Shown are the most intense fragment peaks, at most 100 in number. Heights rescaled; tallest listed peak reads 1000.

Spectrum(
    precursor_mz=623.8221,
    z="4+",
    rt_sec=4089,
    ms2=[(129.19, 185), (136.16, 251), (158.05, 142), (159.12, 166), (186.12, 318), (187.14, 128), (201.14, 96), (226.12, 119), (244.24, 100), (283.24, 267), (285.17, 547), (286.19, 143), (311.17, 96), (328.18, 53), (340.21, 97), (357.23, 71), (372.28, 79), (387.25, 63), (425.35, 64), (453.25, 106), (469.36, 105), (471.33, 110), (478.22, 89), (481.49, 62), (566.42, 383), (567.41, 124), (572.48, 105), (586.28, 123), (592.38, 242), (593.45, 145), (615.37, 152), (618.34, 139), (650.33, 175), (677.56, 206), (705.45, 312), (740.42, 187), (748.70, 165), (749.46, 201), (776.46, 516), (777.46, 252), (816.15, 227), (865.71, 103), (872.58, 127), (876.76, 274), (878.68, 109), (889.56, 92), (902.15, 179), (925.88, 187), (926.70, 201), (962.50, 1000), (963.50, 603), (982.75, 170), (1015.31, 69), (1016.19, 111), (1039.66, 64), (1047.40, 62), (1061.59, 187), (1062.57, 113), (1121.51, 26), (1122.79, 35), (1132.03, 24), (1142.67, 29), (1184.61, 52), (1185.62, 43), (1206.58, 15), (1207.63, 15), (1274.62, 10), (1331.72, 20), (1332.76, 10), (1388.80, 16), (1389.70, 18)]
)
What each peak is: 136.16: immonium Y | 283.24: a2 | 311.17: b2 | 372.28: y3 | 469.36: y4 | 566.42: y5 | 567.41: y5 M+1 | 572.48: b11-H2O++ | 615.37: y16+++ | 650.33: b6 | 816.15: y14++ | 865.71: y15++ | 1184.61: y10 | 1185.62: y10 M+1 | 1331.72: y11 | 1332.76: y11 M+1 | 1388.80: y12 | 1389.70: y12 M+1
What it could be:
1) YFPAGNIVNQGFFEENVPPPKK, very high, 98%
Formula: C118H170N28O32; Monoisotopic mass: 2491.2536 Da; Precursor mass error: +2.3 ppm; Share of listed intensity explained: 20%; Backbone bonds with an ion: 10 of 21; Taxon: Mus musculus; Neutral mass: 2491.259 Da

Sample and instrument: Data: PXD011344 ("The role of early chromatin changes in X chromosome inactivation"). Species of origin: Mus musculus. Recorded for this sample: strain: TX1072 female embryonic stem cell line or derived clone; material: embryonic stem cell nuclear extract; extract: anti-FLAG immunoprecipitation, on-bead digest. The digesting enzyme was trypsin. Instrument: Orbitrap Fusion; fragmentation: HCD. Fragment masses are of low resolution, good to about 0.5 m/z.